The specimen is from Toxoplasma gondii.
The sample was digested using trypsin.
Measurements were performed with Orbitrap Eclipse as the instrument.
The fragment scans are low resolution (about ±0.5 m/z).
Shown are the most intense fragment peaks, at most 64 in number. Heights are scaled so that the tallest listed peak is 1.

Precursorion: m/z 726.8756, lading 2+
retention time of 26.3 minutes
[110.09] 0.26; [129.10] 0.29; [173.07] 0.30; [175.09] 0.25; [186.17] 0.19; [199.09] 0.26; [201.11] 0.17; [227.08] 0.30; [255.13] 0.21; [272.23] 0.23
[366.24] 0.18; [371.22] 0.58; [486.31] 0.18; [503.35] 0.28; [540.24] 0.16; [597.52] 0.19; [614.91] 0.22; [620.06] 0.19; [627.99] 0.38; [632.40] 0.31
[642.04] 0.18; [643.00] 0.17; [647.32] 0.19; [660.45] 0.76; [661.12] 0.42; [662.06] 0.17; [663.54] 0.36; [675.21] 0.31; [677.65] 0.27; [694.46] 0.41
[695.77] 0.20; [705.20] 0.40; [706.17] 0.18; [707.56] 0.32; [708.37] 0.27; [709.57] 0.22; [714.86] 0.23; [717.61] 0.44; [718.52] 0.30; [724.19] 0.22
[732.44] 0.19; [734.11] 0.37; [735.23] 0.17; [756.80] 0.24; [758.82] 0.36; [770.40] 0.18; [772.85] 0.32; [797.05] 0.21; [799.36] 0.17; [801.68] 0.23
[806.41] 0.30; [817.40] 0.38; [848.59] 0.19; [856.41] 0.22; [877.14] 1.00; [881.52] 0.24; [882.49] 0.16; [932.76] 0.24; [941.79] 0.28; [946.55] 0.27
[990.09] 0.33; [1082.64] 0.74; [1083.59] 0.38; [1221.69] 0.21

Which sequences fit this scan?
TLPREPGSEDVPR, very strong

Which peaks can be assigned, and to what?
y1 (175.09) | y2 (272.23) | y3 (371.22) | y4 (486.31) | y8 (856.41) | y11++ (620.06) | b5 (597.52) | b6 (694.46) | b10 (1082.64) | y2-NH3 (255.13) | y11-NH3 (1221.69) | precursor-H2O++ (717.61) | b10 isotope (1083.59)

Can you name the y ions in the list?
y1, y2, y3, y4, y8 and y11.

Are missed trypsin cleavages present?
Total missed: 1 (after R4).